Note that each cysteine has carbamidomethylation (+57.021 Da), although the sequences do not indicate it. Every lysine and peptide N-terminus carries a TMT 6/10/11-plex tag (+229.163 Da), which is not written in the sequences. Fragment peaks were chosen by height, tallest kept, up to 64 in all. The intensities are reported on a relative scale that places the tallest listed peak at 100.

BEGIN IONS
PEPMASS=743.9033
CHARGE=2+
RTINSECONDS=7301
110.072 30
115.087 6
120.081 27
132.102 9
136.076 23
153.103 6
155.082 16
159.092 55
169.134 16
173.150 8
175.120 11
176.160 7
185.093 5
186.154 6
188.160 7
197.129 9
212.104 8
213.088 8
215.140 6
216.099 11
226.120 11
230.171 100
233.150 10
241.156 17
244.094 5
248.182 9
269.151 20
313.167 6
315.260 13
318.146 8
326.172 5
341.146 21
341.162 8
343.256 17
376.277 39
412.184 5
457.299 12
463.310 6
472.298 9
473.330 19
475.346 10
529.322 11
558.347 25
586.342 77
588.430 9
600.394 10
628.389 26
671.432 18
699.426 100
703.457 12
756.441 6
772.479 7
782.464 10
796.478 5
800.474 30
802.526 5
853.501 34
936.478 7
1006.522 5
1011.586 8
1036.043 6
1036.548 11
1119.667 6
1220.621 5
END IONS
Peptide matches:
1) INELPGWSQTL: almost certain, 99%
PTMs: only the fixed ones; Formula: C65[13C]4H108N15[15N]O20; Calculated monoisotopic mass: 1485.8030 Da; Error: -7.4 ppm; Explained intensity: 46%; Bond coverage: 8 of 10; Protein's organism: Saccharomyces cerevisiae; Measured neutral mass: 1485.792 Da; Cleavage: one end was not made by the enzyme; Order not fixed by the main ion series: W7-Q9
Fragment ions:
m/z 132.10: y1
m/z 233.15: y2
m/z 343.26: b1
m/z 457.30: b2
m/z 586.34: b3
m/z 699.43: b4
m/z 796.48: b5
m/z 853.50: b6
m/z 215.14: y2-H2O
m/z 315.26: a1
m/z 558.35: a3
m/z 671.43: a4
m/z 341.16: PGW internal
m/z 159.09: imm. W
m/z 230.17: cleaved tag

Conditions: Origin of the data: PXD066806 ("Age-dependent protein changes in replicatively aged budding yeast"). Species: Saccharomyces cerevisiae. The study asks which nuclear proteins change in abundance in the earliest stages of replicative aging in budding yeast. Nuclei from young daughter cells (about 0-2 generations) and moderately aged mother cells (about 6-7 generations) from mini-chemostat aging devices were compared by TMT proteomics, with 5 biological replicates per group multiplexed together. Experimental condition: strain: BY4743 (diploid); material: isolated nuclei. Digest: trypsin. Which instrument? Q Exactive.